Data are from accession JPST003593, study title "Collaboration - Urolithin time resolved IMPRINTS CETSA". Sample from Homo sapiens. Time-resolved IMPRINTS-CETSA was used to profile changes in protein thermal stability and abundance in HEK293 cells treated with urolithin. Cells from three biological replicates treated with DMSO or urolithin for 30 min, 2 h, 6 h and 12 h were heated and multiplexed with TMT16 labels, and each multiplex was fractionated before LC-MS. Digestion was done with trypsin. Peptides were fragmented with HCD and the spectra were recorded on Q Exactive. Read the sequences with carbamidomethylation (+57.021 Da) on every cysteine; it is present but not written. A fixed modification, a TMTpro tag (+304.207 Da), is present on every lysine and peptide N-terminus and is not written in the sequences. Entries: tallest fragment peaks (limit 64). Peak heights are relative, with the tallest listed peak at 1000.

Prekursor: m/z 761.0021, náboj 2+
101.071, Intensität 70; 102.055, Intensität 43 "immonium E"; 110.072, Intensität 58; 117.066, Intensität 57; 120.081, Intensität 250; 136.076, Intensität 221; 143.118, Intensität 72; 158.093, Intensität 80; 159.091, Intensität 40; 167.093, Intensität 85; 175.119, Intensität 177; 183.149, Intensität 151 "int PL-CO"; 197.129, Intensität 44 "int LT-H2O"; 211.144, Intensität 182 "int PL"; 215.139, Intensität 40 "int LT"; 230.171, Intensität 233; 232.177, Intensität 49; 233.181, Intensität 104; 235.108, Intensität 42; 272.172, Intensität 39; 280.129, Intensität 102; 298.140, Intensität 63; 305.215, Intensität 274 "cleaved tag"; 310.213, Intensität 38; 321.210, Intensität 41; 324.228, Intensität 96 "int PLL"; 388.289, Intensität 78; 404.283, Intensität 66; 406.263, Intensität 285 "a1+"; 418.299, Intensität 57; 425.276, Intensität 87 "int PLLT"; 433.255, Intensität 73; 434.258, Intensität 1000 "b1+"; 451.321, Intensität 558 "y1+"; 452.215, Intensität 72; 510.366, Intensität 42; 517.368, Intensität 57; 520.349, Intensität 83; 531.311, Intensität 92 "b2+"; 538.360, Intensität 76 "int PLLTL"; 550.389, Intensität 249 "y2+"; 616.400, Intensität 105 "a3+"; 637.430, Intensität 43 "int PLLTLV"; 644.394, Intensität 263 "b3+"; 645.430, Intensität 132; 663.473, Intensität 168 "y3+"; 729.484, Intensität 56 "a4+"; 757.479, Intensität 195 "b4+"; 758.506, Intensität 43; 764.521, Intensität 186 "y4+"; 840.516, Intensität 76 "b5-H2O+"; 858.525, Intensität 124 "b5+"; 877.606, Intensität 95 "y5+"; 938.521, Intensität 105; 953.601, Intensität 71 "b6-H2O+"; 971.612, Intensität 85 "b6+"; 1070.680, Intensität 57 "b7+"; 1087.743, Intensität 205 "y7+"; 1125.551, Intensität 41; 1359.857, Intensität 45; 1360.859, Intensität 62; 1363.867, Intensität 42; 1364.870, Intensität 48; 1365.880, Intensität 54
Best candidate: EPLLTLVK
P(correct): 0.99
Modifications: only the fixed ones
Formula: C59[13C]14H127N11[15N]4O18
Theoretical neutral mass: 1519.9835 Da
Share of listed intensity explained: 63%
Cleavages seen: 7 of 7
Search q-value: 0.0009
Species: Homo sapiens
Measured neutral mass: 1519.990 Da